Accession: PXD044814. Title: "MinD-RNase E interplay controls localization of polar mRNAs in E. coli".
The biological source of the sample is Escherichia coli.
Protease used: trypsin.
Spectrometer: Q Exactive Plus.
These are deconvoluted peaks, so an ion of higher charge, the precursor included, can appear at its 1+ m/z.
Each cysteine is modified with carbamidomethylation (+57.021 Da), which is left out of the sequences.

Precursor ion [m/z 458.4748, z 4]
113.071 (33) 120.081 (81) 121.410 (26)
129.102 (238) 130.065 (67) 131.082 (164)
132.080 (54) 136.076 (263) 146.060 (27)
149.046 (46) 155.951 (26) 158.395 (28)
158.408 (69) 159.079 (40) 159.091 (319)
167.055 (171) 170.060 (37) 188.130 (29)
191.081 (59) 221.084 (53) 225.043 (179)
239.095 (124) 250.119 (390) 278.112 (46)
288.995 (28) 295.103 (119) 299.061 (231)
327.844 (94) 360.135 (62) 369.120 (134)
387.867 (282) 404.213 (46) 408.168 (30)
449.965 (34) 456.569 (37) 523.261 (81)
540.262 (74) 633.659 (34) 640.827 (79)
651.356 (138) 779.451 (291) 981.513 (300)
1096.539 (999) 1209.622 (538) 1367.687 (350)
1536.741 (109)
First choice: NYWSALDSDKKNSFR, 99%
Modified residues: none
Formula: C81H119N23O26
Calculated mass: 1829.8697 Da
Precursor error: +0.2 ppm
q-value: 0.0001
Source protein: dTDP-glucose 4,6-dehydratase 1 (rfbB, P37759)
Position in protein: 113-127
Organism: Escherichia coli
Observed mass: 1829.870 Da
Order not fixed by the main ion series: N1-Y2, S8-D9, N12-R15
Peak identities: [(120.081, "Imm-F"), (136.076, "Imm-Y"), (159.091, "Imm-W"), (250.119, "a2"), (278.112, "b2"), (327.844, "y8(3+)"), (456.569, "y12(3+)"), (523.261, "y4"), (540.262, "y9-NH3(2+)"), (640.827, "y11(2+)"), (651.356, "y5"), (779.451, "y6"), (981.513, "y8"), (1096.539, "y9"), (1209.622, "y10"), (1367.687, "y12"), (1536.741, "y13-NH3")]